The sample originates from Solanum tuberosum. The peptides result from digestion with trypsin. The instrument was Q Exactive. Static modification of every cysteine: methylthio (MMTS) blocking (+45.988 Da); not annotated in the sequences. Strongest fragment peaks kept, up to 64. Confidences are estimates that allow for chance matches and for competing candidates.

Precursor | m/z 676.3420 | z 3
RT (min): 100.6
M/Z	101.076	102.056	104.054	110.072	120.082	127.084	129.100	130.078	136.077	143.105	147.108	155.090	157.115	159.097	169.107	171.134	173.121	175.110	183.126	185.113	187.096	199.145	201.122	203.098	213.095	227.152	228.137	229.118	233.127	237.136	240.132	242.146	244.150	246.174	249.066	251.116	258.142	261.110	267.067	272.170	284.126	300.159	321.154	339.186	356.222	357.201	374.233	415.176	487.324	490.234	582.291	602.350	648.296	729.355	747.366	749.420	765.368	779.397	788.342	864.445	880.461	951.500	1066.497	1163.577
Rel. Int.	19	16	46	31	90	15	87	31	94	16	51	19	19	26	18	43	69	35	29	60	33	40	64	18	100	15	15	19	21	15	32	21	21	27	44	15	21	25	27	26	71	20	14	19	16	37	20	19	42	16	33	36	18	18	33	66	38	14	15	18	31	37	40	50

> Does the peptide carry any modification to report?
No, nothing to report.

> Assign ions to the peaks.
  487.32 y4
  602.35 y5 +D
  749.42 y6 +F
  880.46 y7 +M
  951.50 y8 +A
  1163.58 y10 +PD
  582.29 y10(2+)
  258.14 b2 +EK
  864.45 b8
  240.13 b2-18
  648.30 b6-18
  747.37 b7-18
  102.06 a1
  284.13 int. PDA
  104.05 imm M
  120.08 imm F
  136.08 imm Y

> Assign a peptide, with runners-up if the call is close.
EKTGYSVVPDAMFDIQVK
Certainty: 0.99
Competing matches: none found